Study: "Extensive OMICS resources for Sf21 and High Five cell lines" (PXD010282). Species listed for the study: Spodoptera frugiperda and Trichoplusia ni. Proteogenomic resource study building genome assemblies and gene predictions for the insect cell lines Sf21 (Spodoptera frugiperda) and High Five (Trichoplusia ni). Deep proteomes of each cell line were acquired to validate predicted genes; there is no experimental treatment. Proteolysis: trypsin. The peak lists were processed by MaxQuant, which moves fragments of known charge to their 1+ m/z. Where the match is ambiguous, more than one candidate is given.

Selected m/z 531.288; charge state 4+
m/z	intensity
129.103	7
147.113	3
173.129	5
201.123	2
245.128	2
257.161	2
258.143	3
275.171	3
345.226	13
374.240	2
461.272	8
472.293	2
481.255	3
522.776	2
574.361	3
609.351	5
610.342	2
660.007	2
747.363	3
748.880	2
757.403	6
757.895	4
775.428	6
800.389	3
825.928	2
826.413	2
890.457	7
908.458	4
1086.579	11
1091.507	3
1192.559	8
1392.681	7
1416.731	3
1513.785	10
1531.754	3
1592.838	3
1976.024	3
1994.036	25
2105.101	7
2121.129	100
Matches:
  KPFVHPDSKPVDSNISVQK [99%]
Bonds covered: 13 of 18
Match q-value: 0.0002
Residues whose order the peaks leave open: P2-V4, D7-S8, P10-V11, S13-N14
Ions assigned:
- y1-H2O, 129.103
- y1, 147.113
- internal-IS-CO, 173.129
- internal-IS, 201.123
- internal-PF, 245.128
- y2-H2O, 257.161
- y2-NH3, 258.143
- y2, 275.171
- a3, 345.226
- y3, 374.240
- y4, 461.272
- b4, 472.293
- internal-PFVH, 481.255
- y5, 574.361
- b5, 609.351
- y14-NH3 2+, 748.880
- y14 2+, 757.403
- y7, 775.428
- y15 2+, 825.928
- y8, 890.457
- b8, 908.458
- y10, 1086.579
- y13, 1416.731
- y14, 1513.785
- b14-NH3, 1531.754
- b18, 1976.024
- y18, 1994.036